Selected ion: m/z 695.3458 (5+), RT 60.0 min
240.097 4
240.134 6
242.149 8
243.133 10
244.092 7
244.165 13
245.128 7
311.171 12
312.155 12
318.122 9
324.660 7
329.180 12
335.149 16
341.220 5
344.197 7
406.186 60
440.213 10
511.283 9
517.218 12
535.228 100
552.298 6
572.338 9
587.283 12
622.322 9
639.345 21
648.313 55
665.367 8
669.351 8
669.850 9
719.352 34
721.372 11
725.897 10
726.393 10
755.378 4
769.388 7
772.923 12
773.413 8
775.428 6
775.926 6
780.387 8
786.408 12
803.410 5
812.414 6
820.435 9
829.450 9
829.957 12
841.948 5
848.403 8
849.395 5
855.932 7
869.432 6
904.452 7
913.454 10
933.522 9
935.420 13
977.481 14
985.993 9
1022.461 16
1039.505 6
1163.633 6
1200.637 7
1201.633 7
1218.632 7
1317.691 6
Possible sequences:
* KAPVDQFPFVAHLVC(+57.02)DEKQQISSEALEAC(+57.02)R (confident)
Modified residues: carbamidomethylation on C15 and carbamidomethylation on C29
Elemental formula: C151H238N42O48S2
Calculated monoisotopic mass: 3471.6915 Da
Intensity explained: 73%
Bonds covered: 16 of 29
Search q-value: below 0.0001
Source protein: 60S ribosomal protein L10 (PTTT1_LOCUS41520, A0A8J9TUZ2)
Taxon: Phaeodactylum tricornutum
Observed mass: 3471.693 Da
Order taken from the database: K1-D5, P8-A11, C15-E17, K18-I21, C29-R30
Fragment annotation:
  242.15 int(QI)
  243.13 int(LE)
  244.09 int(DQ)
  245.13 int(FP)
  311.17 b6-H2O 2+
  312.16 int(PVD)
  318.12 y2-NH3
  324.66 y5 2+
  329.18 int(QIS)
  335.15 y2
  344.20 int(PFV)
  406.19 y3
  440.21 int(PVDQ)
  511.28 b5
  517.22 y4-H2O
  535.23 y4
  587.28 int(PVDQF)
  622.32 b6-NH3
  639.35 b6
  648.31 y5
  669.35 b12 2+
  669.85 b12 2+ 13C
  719.35 y6
  725.90 b13 2+
  726.39 b13 2+ 13C
  769.39 b7-NH3
  775.43 b14 2+
  775.93 b14 2+ 13C
  786.41 b7
  848.40 y7
  904.45 b16-NH3 2+
  935.42 y8
  977.48 b17 2+
  1022.46 y9
  1200.64 b11
  1201.63 b11 13C

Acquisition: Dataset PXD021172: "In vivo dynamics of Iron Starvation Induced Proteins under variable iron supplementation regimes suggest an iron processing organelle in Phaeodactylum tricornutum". Material from Phaeodactylum tricornutum was analysed. Recorded for this sample: material: cells. The peptides come from proteins digested with trypsin. Note that the instrument was Q Exactive Plus.